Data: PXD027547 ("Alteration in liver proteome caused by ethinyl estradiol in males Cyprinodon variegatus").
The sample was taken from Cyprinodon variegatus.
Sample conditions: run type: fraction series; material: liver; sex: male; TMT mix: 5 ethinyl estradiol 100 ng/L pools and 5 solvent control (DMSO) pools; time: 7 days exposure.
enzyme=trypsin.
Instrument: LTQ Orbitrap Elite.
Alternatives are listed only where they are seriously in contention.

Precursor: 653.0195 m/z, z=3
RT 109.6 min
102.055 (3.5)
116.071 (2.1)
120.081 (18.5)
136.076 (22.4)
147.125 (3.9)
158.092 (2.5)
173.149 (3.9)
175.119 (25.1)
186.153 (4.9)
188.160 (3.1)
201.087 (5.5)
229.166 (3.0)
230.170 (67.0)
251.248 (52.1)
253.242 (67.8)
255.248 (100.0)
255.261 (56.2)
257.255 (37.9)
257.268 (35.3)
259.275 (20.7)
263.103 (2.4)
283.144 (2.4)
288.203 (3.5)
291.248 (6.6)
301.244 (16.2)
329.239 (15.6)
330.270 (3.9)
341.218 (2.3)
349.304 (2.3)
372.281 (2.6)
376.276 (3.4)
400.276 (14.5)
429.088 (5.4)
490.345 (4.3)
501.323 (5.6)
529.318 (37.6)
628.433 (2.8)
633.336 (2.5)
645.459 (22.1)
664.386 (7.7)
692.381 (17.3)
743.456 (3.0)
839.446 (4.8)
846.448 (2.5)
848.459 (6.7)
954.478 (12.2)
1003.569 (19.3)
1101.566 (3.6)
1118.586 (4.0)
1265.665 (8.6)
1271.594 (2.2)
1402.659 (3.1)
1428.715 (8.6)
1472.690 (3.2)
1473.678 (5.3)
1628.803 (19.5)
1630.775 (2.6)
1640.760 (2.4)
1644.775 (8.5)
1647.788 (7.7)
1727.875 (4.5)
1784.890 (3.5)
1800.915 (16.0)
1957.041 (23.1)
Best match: (tmt)-VAEYFDENDK(tmt)LR 0.99
Formula: C82[13C]8H139N19[15N]2O27
Monoisotopic mass: 1956.0358 Da
Organism: Cyprinodon variegatus
Peak assignments: 102.055 = imm. E | 120.081 = imm. F | 136.076 = imm. Y | 158.092 = y1-NH3 | 175.119 = y1 | 230.170 = intact tag | 288.203 = y2 | 301.244 = a1 | 329.239 = b1 | 372.281 = a2 | 400.276 = b2 | 501.323 = a3 | 529.318 = b3 | 628.433 = y3-NH3 | 633.336 = y8²⁺ | 645.459 = y3 | 664.386 = a4 | 692.381 = b4 | 743.456 = y4-NH3 | 839.446 = b5 | 954.478 = b6 | 1003.569 = y6 | 1101.566 = y7-NH3 | 1118.586 = y7 | 1265.665 = y8 | 1428.715 = y9 | 1628.803 = y11 | 1957.041 = p